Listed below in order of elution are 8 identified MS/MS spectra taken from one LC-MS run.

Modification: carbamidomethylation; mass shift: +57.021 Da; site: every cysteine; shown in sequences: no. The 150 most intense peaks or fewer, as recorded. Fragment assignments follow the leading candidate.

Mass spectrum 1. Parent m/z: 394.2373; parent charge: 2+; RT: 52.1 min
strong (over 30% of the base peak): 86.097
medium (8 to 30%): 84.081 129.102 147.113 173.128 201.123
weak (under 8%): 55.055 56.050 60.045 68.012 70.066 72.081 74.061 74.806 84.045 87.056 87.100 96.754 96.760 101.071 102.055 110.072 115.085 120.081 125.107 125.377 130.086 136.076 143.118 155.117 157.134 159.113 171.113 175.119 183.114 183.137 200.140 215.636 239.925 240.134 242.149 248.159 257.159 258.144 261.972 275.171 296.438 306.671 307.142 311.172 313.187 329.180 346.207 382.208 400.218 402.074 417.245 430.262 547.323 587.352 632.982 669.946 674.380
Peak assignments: 147.11 is y1; 275.17 is y2; 346.21 is y3; 417.25 is y4; 587.35 is y6; 674.38 is y7; 201.12 is b2; 258.14 is b3; 129.10 is y1-H2O; 130.09 is y1-NH3; 257.16 is y2-H2O; 329.18 is y3-NH3; 400.22 is y4-NH3; 183.11 is b2-H2O; 240.13 is b3-H2O; 173.13 is a2; 143.12 is int. GL-CO; 171.11 is int. GL; 242.15 is int. GLA; 313.19 is int. GLAA; 60.05 is imm. S; 84.05 is imm. Q-NH3; 84.08 is imm. K-NH3; 86.10 is imm. L/I; 101.07 is imm. Q; 87.10 is imm. L/I isotope
Best candidate: LSGLAAQK
Estimated confidence: confident, 99%
Alternative assignments: none found
Modified residues: none | Mass error: +0.1 ppm | Stretches of unproven order: none

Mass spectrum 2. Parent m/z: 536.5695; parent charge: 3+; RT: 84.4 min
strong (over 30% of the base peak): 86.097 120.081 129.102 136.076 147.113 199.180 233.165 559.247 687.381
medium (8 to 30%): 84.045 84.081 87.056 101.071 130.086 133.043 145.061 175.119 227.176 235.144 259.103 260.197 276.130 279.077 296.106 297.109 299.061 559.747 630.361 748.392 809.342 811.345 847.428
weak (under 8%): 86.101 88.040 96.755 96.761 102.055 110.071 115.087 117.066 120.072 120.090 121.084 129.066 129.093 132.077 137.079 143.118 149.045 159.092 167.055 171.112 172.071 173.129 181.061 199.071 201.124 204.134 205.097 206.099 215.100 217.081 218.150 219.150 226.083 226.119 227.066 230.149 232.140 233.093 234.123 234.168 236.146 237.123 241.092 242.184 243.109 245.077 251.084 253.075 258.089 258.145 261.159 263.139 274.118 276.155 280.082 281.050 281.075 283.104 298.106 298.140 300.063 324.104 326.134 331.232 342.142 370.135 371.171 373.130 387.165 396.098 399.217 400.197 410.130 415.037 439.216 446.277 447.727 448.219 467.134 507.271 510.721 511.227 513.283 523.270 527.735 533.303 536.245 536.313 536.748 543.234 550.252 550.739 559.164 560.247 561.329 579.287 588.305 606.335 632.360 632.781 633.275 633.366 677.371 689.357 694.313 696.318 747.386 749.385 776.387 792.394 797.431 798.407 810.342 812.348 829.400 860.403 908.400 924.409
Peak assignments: 147.11 is y1; 204.13 is y2; 261.16 is y3; 860.40 is y8; 510.72 is y9^2+; 559.25 is y10^2+; 632.78 is y11^2+; 245.08 is b2; 129.10 is y1-H2O; 130.09 is y1-NH3; 550.74 is y10-NH3^2+; 227.07 is b2-H2O; 326.13 is b3-H2O; 102.06 is a1; 217.08 is a2; 543.23 is int. PCER; 84.05 is imm. E-H2O; 84.08 is imm. K-NH3; 88.04 is imm. D; 120.08 is imm. F; 133.04 is imm. C(cam); 121.08 is imm. F isotope; 511.23 is y9^2+ isotope; 559.75 is y10^2+ isotope; 560.25 is y10^2+ 2nd isotope
Best candidate: EDVFPCERPGCGGK
Estimated confidence: fairly confident, 90%
Alternative assignments: none found
Modified residues: only the fixed ones | Mass error: -0.1 ppm | Stretches of unproven order: E1-D2, E7-C11
Another precursor seems to contribute: SGNQGPSWIK/2 at m/z 537.27, with 145.06 is b2; 259.10 is b3; 260.20 is y2; 387.17 is b4; 446.28 is y3; 630.36 is y5; 687.38 is y6

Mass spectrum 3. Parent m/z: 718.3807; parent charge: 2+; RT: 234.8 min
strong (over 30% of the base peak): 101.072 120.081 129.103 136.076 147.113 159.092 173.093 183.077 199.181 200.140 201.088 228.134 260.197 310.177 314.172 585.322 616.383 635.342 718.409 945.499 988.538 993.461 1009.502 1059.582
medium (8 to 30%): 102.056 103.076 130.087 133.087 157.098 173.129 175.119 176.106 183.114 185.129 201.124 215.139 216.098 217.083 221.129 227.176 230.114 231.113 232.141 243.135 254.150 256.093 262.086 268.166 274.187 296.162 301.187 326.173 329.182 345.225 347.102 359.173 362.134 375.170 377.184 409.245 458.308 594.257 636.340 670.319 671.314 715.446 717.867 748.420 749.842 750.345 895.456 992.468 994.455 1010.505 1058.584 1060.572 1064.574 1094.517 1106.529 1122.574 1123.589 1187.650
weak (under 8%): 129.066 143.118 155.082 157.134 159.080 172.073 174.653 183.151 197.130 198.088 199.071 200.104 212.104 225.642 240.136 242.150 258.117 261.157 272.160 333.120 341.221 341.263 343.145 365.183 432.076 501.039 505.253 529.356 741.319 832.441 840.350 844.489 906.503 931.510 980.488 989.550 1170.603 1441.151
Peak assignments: 147.11 is y1; 310.18 is y2; 409.25 is y3; 635.34 is y5; 748.42 is y6; 895.46 is y7; 1009.50 is y8; 505.25 is y8^2+; 1122.57 is y9; 201.09 is b2; 314.17 is b3; 129.10 is y1-H2O; 130.09 is y1-NH3; 992.47 is y8-NH3; 1058.58 is y9-CH4SO; 183.08 is b2-H2O; 296.16 is b3-H2O; 670.32 is b6-H2O; 671.31 is b6-NH3; 102.06 is a1; 173.09 is a2; 326.17 is int. PEV; 341.22 is int. LLN; 375.17 is int. LNM[+15.9949]; 136.08 is imm. Y; 636.34 is y5 isotope; 1010.51 is y8 isotope
Best candidate: EALLNM[+15.9949]LPEVYK
Estimated confidence: confident, 99%
Alternative assignments: none found
Modified residues: oxidation on M6 | Mass error: +2.8 ppm | Stretches of unproven order: E1-A2, P8-E9

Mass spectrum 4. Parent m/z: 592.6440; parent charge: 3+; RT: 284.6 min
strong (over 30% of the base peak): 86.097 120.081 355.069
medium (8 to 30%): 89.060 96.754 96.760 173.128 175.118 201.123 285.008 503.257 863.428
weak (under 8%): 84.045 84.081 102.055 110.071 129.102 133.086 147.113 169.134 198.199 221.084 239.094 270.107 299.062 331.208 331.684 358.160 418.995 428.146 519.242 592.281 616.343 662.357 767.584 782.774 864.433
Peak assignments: 175.12 is y1; 662.36 is y5; 331.68 is y5^2+; 863.43 is y8; 201.12 is b2; 173.13 is a2; 358.16 is int. ELD; 84.05 is imm. E-H2O; 86.10 is imm. L/I; 102.06 is imm. E; 864.43 is y8 isotope
Best candidate: TVELDELLGGSPVQYR
Estimated confidence: fairly confident, 90%
Alternative assignments: none found
Modified residues: none | Mass error: +0.0 ppm | Stretches of unproven order: T1-V2, E3-L8, G9-S11, P12-Y15

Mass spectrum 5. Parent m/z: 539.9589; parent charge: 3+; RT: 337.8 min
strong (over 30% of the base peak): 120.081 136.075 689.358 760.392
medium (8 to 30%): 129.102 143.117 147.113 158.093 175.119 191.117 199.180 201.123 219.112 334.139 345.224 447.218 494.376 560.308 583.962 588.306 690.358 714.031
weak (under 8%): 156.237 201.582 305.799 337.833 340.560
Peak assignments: 175.12 is y1; 345.22 is y3; 588.31 is y5; 689.36 is y6; 760.39 is y7; 219.11 is b2; 334.14 is b3; 447.22 is b4; 560.31 is b5; 158.09 is y1-NH3; 191.12 is a2; 120.08 is imm. F; 690.36 is y6 isotope
Best candidate: FADLLINAATNEGLR
Estimated confidence: confident, 99%
Alternative assignments: none found
Modified residues: none | Mass error: +1.6 ppm | Stretches of unproven order: F1-A2, I6-A8, N11-E12, G13-L14

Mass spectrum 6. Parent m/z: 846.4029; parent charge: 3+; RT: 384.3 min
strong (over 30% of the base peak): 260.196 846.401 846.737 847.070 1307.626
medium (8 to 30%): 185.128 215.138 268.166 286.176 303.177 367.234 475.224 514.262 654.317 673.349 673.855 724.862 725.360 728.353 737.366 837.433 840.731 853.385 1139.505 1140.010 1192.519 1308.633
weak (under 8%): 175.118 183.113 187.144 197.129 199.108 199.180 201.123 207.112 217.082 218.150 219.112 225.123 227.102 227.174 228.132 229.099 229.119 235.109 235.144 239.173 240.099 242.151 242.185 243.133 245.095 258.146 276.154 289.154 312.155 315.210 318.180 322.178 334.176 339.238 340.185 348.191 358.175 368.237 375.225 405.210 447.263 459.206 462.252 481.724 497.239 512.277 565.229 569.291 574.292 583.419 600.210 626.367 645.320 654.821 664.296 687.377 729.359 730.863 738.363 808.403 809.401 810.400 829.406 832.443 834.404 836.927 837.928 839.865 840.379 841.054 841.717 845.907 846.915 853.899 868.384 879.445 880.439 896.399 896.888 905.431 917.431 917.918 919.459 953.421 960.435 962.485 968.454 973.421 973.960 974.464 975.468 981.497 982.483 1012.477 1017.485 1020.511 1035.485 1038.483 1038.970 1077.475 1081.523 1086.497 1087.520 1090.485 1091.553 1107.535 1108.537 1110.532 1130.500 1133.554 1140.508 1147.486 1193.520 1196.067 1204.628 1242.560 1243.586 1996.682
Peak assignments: 260.20 is y2; 375.23 is y3; 462.25 is y4; 832.44 is y7; 673.35 is y11^2+; 730.86 is y12^2+; 905.43 is y15^2+; 1012.48 is y17^2+; 514.26 is b4; 728.35 is b6; 481.72 is b8^2+; 1077.48 is b9; 1192.52 is b10; 853.39 is b14^2+; 917.43 is b15^2+; 973.96 is b16^2+; 1038.48 is b17^2+; 1139.51 is b19^2+; 1196.07 is b20^2+; 242.19 is y2-H2O; 497.24 is b4-NH3; 1130.50 is b19-H2O^2+; 840.73 is prec-NH3^3+; 846.40 is prec^3+; 673.86 is y11^2+ isotope; 729.36 is b6 isotope; 846.74 is prec^3+ isotope; 847.07 is prec^3+ 2nd isotope; 974.46 is b16^2+ isotope; 1140.01 is b19^2+ isotope; 1140.51 is b19^2+ 2nd isotope; 1193.52 is b10 isotope
Best candidate: RLEDVDYADDERIDQIESDLK
Estimated confidence: confident, 99%
Alternative assignments: none found
Modified residues: none | Mass error: -2.4 ppm | Stretches of unproven order: R1-D4, V5-D6, Y7-A8, E11-D14

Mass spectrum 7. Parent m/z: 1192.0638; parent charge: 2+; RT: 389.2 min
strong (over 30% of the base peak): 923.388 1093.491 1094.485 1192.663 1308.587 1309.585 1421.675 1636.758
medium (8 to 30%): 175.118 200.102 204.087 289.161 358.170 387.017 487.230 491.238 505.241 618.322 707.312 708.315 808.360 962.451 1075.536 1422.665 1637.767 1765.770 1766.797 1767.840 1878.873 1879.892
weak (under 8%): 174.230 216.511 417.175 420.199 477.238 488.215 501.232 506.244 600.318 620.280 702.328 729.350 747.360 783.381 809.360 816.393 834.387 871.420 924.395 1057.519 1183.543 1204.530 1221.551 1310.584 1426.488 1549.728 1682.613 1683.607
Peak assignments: 175.12 is y1; 289.16 is y2; 420.20 is y3; 491.24 is y4; 620.28 is y5; 707.31 is y6; 808.36 is y7; 923.39 is y8; 1093.49 is y10; 1221.55 is y11; 1308.59 is y12; 1421.68 is y13; 1549.73 is y14; 1636.76 is y15; 1878.87 is y17; 358.17 is b4; 505.24 is b5; 618.32 is b6; 747.36 is b7; 834.39 is b8; 962.45 is b9; 1075.54 is b10; 1204.53 is y11-NH3; 702.33 is y13-H2O^2+; 487.23 is b5-H2O; 488.22 is b5-NH3; 600.32 is b6-H2O; 729.35 is b7-H2O; 816.39 is b8-H2O; 1057.52 is b10-H2O; 1183.54 is prec-NH3^2+; 200.10 is int. AQ; 506.24 is b5 isotope; 708.32 is y6 isotope; 809.36 is y7 isotope; 924.40 is y8 isotope; 1094.49 is y10 isotope; 1309.59 is y12 isotope; 1310.58 is y12 2nd isotope; 1637.77 is y15 isotope; 1879.89 is y17 isotope
Best candidate: SAAQFLESQISQGLDTSEAMNR
Estimated confidence: confident, 99%
Alternative assignments: none found
Modified residues: none | Mass error: +0.4 ppm | Stretches of unproven order: S1-Q4, G13-L14

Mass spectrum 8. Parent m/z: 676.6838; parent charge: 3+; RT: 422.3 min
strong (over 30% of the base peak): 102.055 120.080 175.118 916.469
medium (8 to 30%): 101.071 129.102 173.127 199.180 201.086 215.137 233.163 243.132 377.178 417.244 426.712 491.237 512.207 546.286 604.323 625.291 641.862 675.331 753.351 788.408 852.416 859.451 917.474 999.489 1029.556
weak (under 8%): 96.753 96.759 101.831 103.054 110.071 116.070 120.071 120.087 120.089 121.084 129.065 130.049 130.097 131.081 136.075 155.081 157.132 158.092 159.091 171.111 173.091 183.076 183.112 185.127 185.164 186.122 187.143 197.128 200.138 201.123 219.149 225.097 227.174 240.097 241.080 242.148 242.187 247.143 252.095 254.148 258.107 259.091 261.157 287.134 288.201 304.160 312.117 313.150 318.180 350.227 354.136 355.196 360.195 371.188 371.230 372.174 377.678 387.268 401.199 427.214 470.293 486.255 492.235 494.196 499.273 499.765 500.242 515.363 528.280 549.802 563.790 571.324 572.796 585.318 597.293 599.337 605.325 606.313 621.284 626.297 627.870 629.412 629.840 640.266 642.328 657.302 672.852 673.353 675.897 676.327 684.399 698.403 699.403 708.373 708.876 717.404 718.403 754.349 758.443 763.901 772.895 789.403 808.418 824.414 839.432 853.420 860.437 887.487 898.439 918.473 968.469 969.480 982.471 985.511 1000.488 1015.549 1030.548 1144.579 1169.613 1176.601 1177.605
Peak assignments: 175.12 is y1; 304.16 is y2; 417.24 is y3; 546.29 is y4; 788.41 is y6; 859.45 is y7; 916.47 is y8; 1029.56 is y9; 225.10 is b2; 354.14 is b3; 512.21 is b5; 625.29 is b6; 313.15 is b6^2+; 753.35 is b7; 377.18 is b7^2+; 852.42 is b8; 426.71 is b8^2+; 999.49 is b9; 500.24 is b9^2+; 158.09 is y1-NH3; 287.13 is y2-NH3; 528.28 is y4-H2O; 629.84 is y11-NH3^2+; 494.20 is b5-H2O; 491.24 is b9-H2O^2+; 597.29 is a6; 129.07 is int. GA; 157.13 is int. AI-CO; 171.11 is int. LG; 185.13 is int. AI; 215.14 is int. LE-CO; 219.15 is int. VF-CO; 233.16 is int. FL-CO; 241.08 is int. EE-H2O; 242.15 is int. IQ; 243.13 is int. LE; 247.14 is int. VF; 259.09 is int. EE; 261.16 is int. FL; 318.18 is int. FLG; 371.19 is int. GALE; 372.17 is int. LEE; 401.20 is int. ESAI; 101.07 is imm. Q; 102.06 is imm. E; 110.07 is imm. H; 120.08 is imm. F; 121.08 is imm. F isotope; 377.68 is b7^2+ isotope; 427.21 is b8^2+ isotope; 626.30 is b6 isotope; 754.35 is b7 isotope; 853.42 is b8 isotope; 917.47 is y8 isotope; 918.47 is y8 2nd isotope; 1000.49 is b9 isotope
Best candidate: SHESAIQVFLGALEEIER
Estimated confidence: confident, 99%
Alternative assignments: none found
Modified residues: none | Mass error: -1.4 ppm | Stretches of unproven order: S1-H2, S4-A5, L13-E14

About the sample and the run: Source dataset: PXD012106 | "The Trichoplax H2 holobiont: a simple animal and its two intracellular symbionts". The sample was prepared from Trichoplax sp. H2. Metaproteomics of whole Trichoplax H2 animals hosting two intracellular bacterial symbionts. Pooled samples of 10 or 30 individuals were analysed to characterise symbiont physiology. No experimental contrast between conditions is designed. Sample details: material: whole animals. Proteolysis: trypsin. The peptide ions were fragmented by HCD; the mass spectrometer was Q Exactive.